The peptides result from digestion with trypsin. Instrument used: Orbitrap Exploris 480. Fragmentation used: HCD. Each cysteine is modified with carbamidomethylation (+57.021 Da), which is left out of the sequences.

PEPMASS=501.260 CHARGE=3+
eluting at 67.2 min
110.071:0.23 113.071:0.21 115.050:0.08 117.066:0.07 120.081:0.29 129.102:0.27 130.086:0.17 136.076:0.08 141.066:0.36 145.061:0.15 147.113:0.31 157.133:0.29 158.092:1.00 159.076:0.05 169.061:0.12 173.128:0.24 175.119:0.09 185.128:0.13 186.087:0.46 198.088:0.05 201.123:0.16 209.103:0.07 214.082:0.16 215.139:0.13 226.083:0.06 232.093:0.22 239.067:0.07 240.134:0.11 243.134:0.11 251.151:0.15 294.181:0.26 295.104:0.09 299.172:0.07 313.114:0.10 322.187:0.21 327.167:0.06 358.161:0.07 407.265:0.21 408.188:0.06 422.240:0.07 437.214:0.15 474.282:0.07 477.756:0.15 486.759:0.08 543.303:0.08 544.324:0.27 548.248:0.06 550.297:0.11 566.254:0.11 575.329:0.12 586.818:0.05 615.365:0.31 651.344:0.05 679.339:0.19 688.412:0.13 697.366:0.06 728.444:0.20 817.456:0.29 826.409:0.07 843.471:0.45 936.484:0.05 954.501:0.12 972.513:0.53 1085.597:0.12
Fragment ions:
- 110.07: imm. H
- 117.07: internal SG-CO
- 120.08: imm. F
- 129.10: y1-H2O
- 130.09: y1-NH3
- 141.07: internal AS-H2O
- 145.06: internal SG
- 147.11: y1
- 157.13: internal LA-CO
- 158.09: a2
- 159.08: internal AS
- 169.06: b2-NH3
- 173.13: internal SL-CO
- 185.13: internal LA
- 186.09: b2
- 201.12: internal SL
- 209.10: internal AH
- 214.08: internal SGS-H2O
- 215.14: internal LE-CO
- 232.09: internal SGS
- 243.13: internal LE
- 251.15: internal HL
- 294.18: y2
- 313.11: b4-NH3
- 322.19: internal LAH
- 358.16: internal LED
- 407.27: y3
- 422.24: y7(2+)
- 437.21: internal DLAH
- 477.76: y8-H2O(2+)
- 486.76: y8(2+)
- 543.30: y9(2+)
- 544.32: y4
- 586.82: y10(2+)
- 615.37: y5
- 728.44: y6
- 843.47: y7
- 954.50: y8-H2O
- 972.51: y8
- 1085.60: y9
Best hit: NASGSLEDLAHLFK
How sure: high, 99%
Modified residues: none; Intensity explained: 79%; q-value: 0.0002; Neutral mass: 1500.758 Da; Specificity: one end was not made by the enzyme